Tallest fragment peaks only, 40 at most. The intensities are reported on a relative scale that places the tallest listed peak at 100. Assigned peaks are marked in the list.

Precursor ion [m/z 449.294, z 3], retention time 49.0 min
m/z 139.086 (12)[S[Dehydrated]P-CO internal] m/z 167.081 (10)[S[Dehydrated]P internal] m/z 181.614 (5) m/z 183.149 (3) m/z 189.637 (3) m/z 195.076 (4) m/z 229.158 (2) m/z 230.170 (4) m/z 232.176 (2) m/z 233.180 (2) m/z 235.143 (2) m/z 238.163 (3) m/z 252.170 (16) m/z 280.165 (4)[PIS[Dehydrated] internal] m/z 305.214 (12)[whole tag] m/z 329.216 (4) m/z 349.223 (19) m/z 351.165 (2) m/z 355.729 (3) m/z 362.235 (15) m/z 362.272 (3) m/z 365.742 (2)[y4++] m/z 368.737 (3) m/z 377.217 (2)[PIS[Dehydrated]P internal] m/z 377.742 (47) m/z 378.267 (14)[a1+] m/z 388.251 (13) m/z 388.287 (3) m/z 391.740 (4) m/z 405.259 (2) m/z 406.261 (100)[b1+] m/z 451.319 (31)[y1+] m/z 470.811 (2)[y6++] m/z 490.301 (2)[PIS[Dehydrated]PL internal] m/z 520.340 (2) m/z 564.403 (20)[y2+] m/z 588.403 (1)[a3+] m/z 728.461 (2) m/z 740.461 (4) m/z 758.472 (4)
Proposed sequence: [TMTpro]-TPIS[Dehydrated]PLK[TMTpro] - likely; else [TMTpro]-TPLS[Dehydrated]PLK[TMTpro] - unlikely
The sequence fits with Ile and with Leu.

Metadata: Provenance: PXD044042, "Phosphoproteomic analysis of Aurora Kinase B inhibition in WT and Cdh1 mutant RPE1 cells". The sample comes from Homo sapiens. Digestion: trypsin. MS2 spectra: HCD, acquired on Orbitrap Eclipse.